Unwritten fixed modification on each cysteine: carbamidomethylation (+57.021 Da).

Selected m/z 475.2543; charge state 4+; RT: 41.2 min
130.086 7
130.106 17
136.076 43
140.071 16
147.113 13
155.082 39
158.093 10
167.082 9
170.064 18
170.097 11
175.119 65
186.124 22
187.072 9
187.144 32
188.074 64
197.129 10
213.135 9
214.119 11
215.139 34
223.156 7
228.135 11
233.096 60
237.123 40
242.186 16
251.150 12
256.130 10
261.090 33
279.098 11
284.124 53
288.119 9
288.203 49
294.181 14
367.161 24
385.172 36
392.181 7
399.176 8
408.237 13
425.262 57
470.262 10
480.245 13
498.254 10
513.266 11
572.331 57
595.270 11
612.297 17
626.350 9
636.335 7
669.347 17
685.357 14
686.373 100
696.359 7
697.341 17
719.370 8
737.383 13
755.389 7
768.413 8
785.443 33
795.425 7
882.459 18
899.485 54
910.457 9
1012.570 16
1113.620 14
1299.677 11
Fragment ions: 175.119 (y1 +R) | 288.203 (y2 +L) | 425.262 (y3 +H) | 213.135 (y3^2+) | 572.331 (y4 +F) | 686.373 (y5 +N) | 785.443 (y6 +V) | 899.485 (y7 +N) | 1012.570 (y8 +L) | 1113.620 (y9 +T) | 1299.677 (y11 +GE) | 261.090 (b2 +ME) | 158.093 (y1-NH3) | 408.237 (y3-NH3) | 669.347 (y5-NH3) | 768.413 (y6-NH3) | 882.459 (y7-NH3) | 233.096 (a2) | 155.082 (PG internal) | 186.124 (NV-CO internal) | 187.072 (GE internal) | 187.144 (TL-CO internal) | 197.129 (TL-H2O internal) | 214.119 (NV internal) | 215.139 (TL internal) | 223.156 (HL-CO internal) | 228.135 (LN internal) | 242.186 (LK internal) | 251.150 (HL internal) | 284.124 (PGE internal) | 288.119 (GET internal) | 385.172 (PGET internal) | 399.176 (NFH internal) | 498.254 (PGETL internal) | 612.297 (PGETLN internal)
ID: MELKPGETLNVNFHLR (confidence 99%)
Molecular formula: C84H136N24O24S
Intensity explained: 68%
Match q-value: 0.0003
Source protein: Complement C3 (C3, A0A9L0SDT3)
Organism: Equus caballus
Observed mass: 1896.988 Da
Stretches of unproven order: M1-E2, L3-P5, G6-E7

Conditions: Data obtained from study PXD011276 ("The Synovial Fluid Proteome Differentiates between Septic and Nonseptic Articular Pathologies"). Taxon: Equus caballus. Recorded for this sample: material: synovial fluid; health: healthy; collection: post mortem, abattoir; extract: ProteoMiner low-abundance protein enrichment, on-bead tryptic digest. The enzyme used for digestion was trypsin. Instrument: Q Exactive.